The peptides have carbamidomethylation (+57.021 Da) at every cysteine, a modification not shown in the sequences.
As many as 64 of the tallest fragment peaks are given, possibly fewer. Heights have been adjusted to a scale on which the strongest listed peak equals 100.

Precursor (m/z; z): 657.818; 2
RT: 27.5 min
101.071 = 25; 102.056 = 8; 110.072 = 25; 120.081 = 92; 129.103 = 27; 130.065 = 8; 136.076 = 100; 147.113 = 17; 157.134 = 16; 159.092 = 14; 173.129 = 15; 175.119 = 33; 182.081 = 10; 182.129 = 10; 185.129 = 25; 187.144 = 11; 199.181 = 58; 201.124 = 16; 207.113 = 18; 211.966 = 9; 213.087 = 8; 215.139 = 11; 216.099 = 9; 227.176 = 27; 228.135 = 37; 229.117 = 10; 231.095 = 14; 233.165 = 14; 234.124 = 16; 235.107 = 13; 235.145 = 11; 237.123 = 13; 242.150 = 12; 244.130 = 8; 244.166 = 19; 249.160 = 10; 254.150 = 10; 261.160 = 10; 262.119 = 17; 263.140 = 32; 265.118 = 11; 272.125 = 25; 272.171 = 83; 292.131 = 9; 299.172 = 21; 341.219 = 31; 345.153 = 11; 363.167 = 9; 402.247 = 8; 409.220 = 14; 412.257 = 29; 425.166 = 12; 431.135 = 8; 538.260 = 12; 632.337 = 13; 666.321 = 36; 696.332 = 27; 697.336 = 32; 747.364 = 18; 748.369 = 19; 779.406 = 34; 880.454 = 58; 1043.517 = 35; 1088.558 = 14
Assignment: GDVYTIQESFR, secure, 99%
PTMs: none | Calculated monoisotopic mass: 1313.6252 Da | Bonds covered: 7 of 10 | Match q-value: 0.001 | Species: Saccharomyces cerevisiae | Peptide ends: one end was not made by the enzyme | Order taken from the database: G1-V3, S9-F10
Marked peaks:
101.071  immonium Q
102.056  immonium E
120.081  immonium F
136.076  immonium Y
175.119  y1
244.130  a3
272.125  b3
409.220  y3
538.260  y4
666.321  y5
779.406  y6
880.454  y7
1043.517  y8

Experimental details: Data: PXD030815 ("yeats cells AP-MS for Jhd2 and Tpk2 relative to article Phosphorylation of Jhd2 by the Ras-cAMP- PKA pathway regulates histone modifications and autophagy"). Species sampled: Saccharomyces cerevisiae. The study asks how glucose availability, via the Ras-cAMP-PKA pathway, regulates histone H3K4 trimethylation through phosphorylation of the demethylase Jhd2 by the PKA subunit Tpk2. Affinity purification-mass spectrometry of tagged Jhd2 and Tpk2 from yeast was used to find interacting proteins and to map Jhd2 phosphorylation sites (S321, S340). Sample conditions: material: affinity-purified protein complexes from cell lysate; medium: YPD rich medium; time: grown to OD600 1.0; extract: anti-FLAG or IgG bead affinity purification, on-bead trypsin digest. Digested with trypsin. Instrument: Q Exactive HF, HCD.